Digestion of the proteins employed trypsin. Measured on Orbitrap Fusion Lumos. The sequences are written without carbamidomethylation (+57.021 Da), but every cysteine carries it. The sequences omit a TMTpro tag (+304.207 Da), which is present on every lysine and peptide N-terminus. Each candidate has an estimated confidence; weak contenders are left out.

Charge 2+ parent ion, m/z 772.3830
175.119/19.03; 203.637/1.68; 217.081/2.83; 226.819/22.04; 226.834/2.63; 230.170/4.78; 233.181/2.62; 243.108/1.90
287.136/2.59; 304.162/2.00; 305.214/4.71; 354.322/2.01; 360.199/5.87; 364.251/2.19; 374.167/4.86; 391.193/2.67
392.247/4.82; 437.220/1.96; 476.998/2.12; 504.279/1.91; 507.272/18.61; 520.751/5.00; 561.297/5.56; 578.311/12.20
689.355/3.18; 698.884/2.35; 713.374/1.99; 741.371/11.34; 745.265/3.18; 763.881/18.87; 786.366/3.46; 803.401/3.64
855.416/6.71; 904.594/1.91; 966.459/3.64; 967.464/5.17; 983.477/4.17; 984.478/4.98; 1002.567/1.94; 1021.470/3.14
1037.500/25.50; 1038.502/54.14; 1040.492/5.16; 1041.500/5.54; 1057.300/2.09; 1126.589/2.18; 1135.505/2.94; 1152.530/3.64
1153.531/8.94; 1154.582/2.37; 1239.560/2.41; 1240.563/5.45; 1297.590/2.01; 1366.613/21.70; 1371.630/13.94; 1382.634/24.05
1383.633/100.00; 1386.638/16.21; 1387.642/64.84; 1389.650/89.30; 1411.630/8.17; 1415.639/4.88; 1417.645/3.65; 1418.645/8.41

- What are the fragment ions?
  175.119  y1+
287.136  y2-NH3+
304.162  y2+
305.214  tag ion
364.251  a1+
374.167  y3-NH3+
391.193  y3+
392.247  b1+
504.279  y4+
507.272  b2+
561.297  y5+
578.311  b3+
689.355  y6+
713.374  a4+
741.371  b4+
763.881  p-NH3++
786.366  y7-NH3+
803.401  y7+
855.416  b5+
966.459  y8+
983.477  b6+
984.478  b6+ 13C
1037.500  y9+
1040.492  b7+
1041.500  b7+ 13C
1135.505  y10-NH3+
1152.530  y10+

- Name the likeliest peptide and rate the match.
  1) SDAYNQGLSER: very high